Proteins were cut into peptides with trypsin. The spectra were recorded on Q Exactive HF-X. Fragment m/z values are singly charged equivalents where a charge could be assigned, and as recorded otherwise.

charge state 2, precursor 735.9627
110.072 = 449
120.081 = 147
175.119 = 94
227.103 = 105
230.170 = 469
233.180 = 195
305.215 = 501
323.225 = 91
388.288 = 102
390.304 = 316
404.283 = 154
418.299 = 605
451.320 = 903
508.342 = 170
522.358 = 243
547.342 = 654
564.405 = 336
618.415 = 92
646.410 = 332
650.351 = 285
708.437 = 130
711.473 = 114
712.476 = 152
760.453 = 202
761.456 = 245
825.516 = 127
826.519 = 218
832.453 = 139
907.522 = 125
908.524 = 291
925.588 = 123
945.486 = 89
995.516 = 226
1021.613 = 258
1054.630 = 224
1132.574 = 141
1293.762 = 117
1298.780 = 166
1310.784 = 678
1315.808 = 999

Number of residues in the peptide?
Residue count: 7.

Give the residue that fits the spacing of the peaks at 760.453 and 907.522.
For a gap of 147.069, the match is phenylalanine (F), with residue mass 147.068.

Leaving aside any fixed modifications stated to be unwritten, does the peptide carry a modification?
Yes. To report: a TMTpro tag on the N-terminus and a TMTpro tag on K7.

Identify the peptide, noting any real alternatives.
(tmtpro)-IEVNFLK(tmtpro)
Conf.: almost certain

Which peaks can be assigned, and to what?
120.08 [Imm-F]; 305.22 [tag ion]; 390.30 [a1]; 418.30 [b1]; 451.32 [y1]; 547.34 [b2]; 564.41 [y2]; 618.42 [a3]; 646.41 [b3]; 711.47 [y3]; 760.45 [b4]; 825.52 [y4]; 907.52 [b5]